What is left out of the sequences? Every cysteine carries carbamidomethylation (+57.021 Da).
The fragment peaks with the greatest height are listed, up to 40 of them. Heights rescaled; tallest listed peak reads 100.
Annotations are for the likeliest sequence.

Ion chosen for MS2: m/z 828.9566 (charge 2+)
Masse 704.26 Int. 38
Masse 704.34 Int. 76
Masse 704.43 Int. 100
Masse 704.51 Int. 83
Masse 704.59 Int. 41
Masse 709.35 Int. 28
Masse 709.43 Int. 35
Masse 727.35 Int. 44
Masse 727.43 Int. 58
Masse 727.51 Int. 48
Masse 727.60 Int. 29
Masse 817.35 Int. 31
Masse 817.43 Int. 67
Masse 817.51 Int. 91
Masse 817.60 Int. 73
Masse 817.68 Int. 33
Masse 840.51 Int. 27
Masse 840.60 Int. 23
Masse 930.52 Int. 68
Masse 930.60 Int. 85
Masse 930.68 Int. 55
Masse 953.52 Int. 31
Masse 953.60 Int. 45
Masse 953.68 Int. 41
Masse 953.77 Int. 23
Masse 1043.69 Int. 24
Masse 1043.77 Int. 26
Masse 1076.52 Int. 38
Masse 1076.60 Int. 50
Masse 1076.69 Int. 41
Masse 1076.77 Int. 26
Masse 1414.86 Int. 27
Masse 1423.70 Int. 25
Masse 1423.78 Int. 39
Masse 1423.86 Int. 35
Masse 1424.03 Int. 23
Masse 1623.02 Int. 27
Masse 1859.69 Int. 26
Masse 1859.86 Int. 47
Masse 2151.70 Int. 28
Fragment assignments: y6 = 704.43; y7 +I = 817.51; y8 +I = 930.60; y9 +I = 1043.77; y12 +IEE = 1414.86; b6 = 727.43; b7 +I = 840.51; b8 +I = 953.60; b12 = 1423.78; b6-H2O = 709.43
Putative peptide: ELIEEIIINENISK, probability 90%
Calculated mass: 1655.8982 Da | Share of listed intensity explained: 30% | Bonds covered: 6 of 13 | Measured neutral mass: 1655.899 Da

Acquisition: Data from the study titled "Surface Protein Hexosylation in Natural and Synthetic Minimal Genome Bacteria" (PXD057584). The study's record names Mycoplasmoides genitalium G37 and Mycoplasma mycoides subsp. capri str. GM12. The sample: strain: JCVI-Syn3A; material: membrane-enriched cell fraction; genotype: synthetic minimal genome; medium: SP4 medium with 3 mg/mL maltose; time: stationary phase; extract: trypsin/Lys-C digest, C18 cleanup. Cleavage enzyme: trypsin. These spectra were measured on LTQ Orbitrap Velos Pro. Fragment m/z values are accurate only to about 0.5.